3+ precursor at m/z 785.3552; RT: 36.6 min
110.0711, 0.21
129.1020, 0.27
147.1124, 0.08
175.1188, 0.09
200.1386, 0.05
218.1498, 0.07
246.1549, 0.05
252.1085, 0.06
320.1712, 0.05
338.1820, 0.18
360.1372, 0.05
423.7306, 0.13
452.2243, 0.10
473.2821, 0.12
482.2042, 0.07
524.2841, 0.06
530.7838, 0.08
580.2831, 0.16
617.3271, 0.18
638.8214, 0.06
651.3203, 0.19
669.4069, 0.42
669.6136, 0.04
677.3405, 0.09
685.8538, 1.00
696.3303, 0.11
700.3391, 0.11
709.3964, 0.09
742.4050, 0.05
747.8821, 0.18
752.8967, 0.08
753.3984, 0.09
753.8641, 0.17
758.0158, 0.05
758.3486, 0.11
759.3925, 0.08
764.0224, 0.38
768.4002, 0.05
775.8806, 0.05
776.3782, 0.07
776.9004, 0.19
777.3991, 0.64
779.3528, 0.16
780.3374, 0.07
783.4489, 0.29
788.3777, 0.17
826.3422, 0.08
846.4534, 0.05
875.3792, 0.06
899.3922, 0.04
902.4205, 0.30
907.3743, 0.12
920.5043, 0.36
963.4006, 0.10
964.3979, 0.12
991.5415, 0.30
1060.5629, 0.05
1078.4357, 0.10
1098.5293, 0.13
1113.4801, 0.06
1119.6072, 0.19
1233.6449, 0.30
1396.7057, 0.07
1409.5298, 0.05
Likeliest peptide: KANINPAHVDSEDHM(+15.99)ESNMAK [tentative] or KANINPAHVDSEDHMESNM(+15.99)AK [tentative]
Taxon: Bacteroides intestinalis
Annotation (first sequence): precursor-CH4SO(3+) (764.0224); y1-H2O (129.1020); immonium H (110.0711); precursor-H2O(3+) (779.3528); b8(2+) (423.7306); y17(2+) (964.3979); y16(2+) (907.3743); b13(2+) (696.3303); y9 (1078.4357); y8 (963.4006); b7 (709.3964); y1 (147.1124); y7 (826.3422); b10(2+) (530.7838); y8(2+) (482.2042); y2 (218.1498); y20(2+) (1113.4801); y16-CH4SO(2+) (875.3792); b5-NH3 (524.2841); b12(2+) (638.8214); b2 (200.1386); y12 (1409.5298); b8 (846.4534); b10 (1060.5629)
Further peaks fit a co-eluting peptide: SIHNQAHNPVGAVAR (2+), giving y1 (175.1188); y2 (246.1549); b3 (338.1820); b4 (452.2243); y5 (473.2821); b5 (580.2831); b6 (651.3203); y7 (669.4069); y8 (783.4489); b7 (788.3777); b8 (902.4205); y9 (920.5043); y10 (991.5415); y11 (1119.6072); y12 (1233.6449); b14 (1396.7057)

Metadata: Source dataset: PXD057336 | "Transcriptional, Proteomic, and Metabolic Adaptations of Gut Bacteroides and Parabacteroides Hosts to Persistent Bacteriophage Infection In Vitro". Proteolysis was carried out with trypsin. MS/MS on Orbitrap Exploris 480, fragmentation by HCD.